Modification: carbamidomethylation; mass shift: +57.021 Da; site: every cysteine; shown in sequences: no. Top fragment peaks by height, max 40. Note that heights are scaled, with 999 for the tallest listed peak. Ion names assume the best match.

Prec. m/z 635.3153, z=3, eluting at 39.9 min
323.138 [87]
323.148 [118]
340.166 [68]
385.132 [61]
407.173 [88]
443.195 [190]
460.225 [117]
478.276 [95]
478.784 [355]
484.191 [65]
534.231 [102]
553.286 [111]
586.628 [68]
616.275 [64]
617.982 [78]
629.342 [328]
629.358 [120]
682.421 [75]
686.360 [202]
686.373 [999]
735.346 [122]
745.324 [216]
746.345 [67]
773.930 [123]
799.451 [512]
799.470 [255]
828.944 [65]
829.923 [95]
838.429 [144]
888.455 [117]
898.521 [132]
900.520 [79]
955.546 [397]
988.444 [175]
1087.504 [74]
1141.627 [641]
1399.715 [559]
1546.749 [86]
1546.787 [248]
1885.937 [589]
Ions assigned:
mz,ion
629.342,y6+
686.360,y7+
799.451,y8+
898.521,y9+
955.546,y10+
478.276,y10++
1141.627,y11+
1399.715,y13+
1546.787,y14+
888.455,y16++
340.166,b3-H2O+
616.275,b5-H2O+
745.324,b6-H2O+
1087.504,b9-H2O+
Sequences that fit:
- QTQFEEWGVIGGPDKGR - 99%
Modified residues: none; Molecular formula: C84H126N24O27; Precursor mass error: +0.9 ppm; Intensity explained: 45%; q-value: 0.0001; Precursor neutral mass: 1902.924 Da

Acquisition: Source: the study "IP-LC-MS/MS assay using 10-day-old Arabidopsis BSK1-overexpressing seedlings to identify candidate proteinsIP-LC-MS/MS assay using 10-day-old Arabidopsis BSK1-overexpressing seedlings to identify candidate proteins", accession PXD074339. Taxon: Arabidopsis thaliana. Cleaved with trypsin. Recorded with CID fragmentation (instrument: timsTOF Pro).